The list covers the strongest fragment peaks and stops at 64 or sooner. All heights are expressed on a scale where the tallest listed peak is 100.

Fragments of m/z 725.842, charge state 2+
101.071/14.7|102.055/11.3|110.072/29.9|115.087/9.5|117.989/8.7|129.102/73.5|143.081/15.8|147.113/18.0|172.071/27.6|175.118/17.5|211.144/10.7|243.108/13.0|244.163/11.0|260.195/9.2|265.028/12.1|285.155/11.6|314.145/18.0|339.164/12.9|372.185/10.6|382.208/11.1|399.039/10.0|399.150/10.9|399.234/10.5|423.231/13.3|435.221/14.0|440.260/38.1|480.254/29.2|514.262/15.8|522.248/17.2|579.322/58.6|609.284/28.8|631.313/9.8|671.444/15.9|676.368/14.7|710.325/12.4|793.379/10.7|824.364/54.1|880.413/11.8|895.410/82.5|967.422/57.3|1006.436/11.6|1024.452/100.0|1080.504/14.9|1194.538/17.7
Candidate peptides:
  AANGLEANTSSSNSK (confidence 99%)
Elemental formula: C56H95N19O26
Share of listed intensity explained: 51%
Cleavages seen: 11 of 14
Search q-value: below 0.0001
Neutral mass: 1449.669 Da
Order not shown by the fragments: S12-S14
Fragment ions: 147.113 [y1] | 435.221 [y4] | 522.248 [y5] | 609.284 [y6] | 710.325 [y7] | 824.364 [y8] | 895.410 [y9] | 1024.452 [y10] | 1194.538 [y12] | 143.081 [b2] | 314.145 [b4] | 129.102 [y1-H2O] | 1006.436 [y10-H2O] | 115.087 [a2] | 243.108 [int(ANG)] | 285.155 [int(NGL)] | 102.055 [E immonium]

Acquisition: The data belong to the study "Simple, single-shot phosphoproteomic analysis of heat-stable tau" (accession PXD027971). Species in the dataset: Macaca mulatta and Rattus norvegicus. Sample details: material: dorsolateral prefrontal cortex; time: 15.5 years of age; age group: young; extract: heat-stable fraction, total lysate (unenriched). Enzyme: trypsin. Measurements were performed with Q Exactive as the instrument.